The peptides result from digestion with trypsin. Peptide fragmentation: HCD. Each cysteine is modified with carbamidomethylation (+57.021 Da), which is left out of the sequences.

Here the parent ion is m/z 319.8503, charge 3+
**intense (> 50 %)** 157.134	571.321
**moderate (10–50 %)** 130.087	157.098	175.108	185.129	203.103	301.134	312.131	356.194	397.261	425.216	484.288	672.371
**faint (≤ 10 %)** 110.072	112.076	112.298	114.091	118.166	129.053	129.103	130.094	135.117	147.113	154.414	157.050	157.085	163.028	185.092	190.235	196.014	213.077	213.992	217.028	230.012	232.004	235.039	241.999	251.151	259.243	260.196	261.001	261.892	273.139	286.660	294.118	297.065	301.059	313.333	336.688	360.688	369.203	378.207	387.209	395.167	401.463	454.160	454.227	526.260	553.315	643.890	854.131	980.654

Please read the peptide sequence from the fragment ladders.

With m/z 319.8503 and charge 3+, the precursor has a neutral mass of 956.529 Da.

y ladder from the C-terminus, baseline water + proton = 19.018:
y1 147.113: +128.095 = K
y2 260.196: +113.083 = L/I
y3 397.261: +137.065 = H
y4 484.288: +87.027 = S
y5 571.321: +87.033 = S
y6 672.371: +101.050 = T
From the final y ion to the whole peptide (MH+): 285.17 = a gap that could be V + W

So far the sequence reads <gap 285.17>TSSHLK, with masses in place of the unread parts. L is written for L/I.

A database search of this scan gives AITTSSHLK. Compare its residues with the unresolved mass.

AIT accounts for the 285.17 gap (calc. 285.169).
The whole peptide comes to 956.529 Da, against 956.529 measured.

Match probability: 99%
Labelled peaks: 147.11 y1, 260.20 y2, 397.26 y3, 484.29 y4, 571.32 y5, 672.37 y6, 336.69 y6^2, 387.21 y7^2, 185.13 b2, 129.10 y1-18, 130.09 y1-17, 553.32 y5-18, 378.21 y7-18^2, 157.13 a2, 175.11 internal TT-28, 185.09 internal TT-18, 203.10 internal TT, 251.15 internal HL, 294.12 internal SSH-18, 312.13 internal SSH, 425.22 internal SSHL, 110.07 imm. H